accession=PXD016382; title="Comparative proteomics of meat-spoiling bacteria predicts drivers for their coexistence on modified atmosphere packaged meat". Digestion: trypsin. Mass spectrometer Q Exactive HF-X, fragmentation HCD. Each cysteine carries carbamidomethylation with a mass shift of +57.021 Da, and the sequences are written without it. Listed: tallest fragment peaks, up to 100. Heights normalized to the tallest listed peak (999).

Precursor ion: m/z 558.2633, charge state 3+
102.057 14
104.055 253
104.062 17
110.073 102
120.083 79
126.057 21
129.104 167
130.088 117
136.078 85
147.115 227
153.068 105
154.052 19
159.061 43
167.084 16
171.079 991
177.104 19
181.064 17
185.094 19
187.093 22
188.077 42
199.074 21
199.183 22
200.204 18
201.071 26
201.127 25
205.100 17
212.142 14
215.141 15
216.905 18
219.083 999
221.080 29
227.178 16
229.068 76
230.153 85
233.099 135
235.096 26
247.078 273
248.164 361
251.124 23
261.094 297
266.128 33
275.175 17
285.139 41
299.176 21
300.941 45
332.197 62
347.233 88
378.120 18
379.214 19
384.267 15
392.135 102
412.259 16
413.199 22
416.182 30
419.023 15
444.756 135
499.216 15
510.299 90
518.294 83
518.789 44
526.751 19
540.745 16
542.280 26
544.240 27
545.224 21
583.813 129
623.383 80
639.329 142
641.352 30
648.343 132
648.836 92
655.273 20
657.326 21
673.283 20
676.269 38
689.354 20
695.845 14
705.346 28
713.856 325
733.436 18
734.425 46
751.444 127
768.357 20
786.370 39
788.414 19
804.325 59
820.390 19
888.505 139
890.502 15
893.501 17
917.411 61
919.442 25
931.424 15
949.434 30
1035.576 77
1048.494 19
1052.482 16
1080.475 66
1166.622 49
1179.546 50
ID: DMMEMFHQLYVTK
How sure: 99%
Mods: none; Formula: C74H113N17O21S3; Calculated mass: 1671.7459 Da; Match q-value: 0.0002; Taxon: Carnobacterium maltaromaticum; Stretches of unproven order: D1-M2
Assignments: y1 (147.115) | y2 (248.164) | y3 (347.233) | y4 (510.299) | y5 (623.383) | y6 (751.444) | y7 (888.505) | y7^2+ (444.756) | y8 (1035.576) | y8^2+ (518.294) | y9 (1166.622) | y9^2+ (583.813) | y11^2+ (713.856) | b2 (247.078) | b3 (378.120) | y1-18 (129.104) | y1-17 (130.088) | y2-18 (230.153) | y6-18 (733.436) | y6-17 (734.425) | y10-18^2+ (639.329) | y11-17^2+ (705.346) | b2-18 (229.068) | a2 (219.083) | internal VT (201.127) | internal ME-28 (233.099) | internal ME (261.094) | internal HQ (266.128) | internal FH (285.139) | internal HQL (379.214) | internal MME (392.135) | internal FHQ (413.199) | internal MFH (416.182) | internal HQLY (542.280) | internal MFHQ (544.240) | internal EMFH (545.224) | immonium E (102.057) | immonium M (104.055) | immonium H (110.073) | immonium F (120.083) | immonium Y (136.078)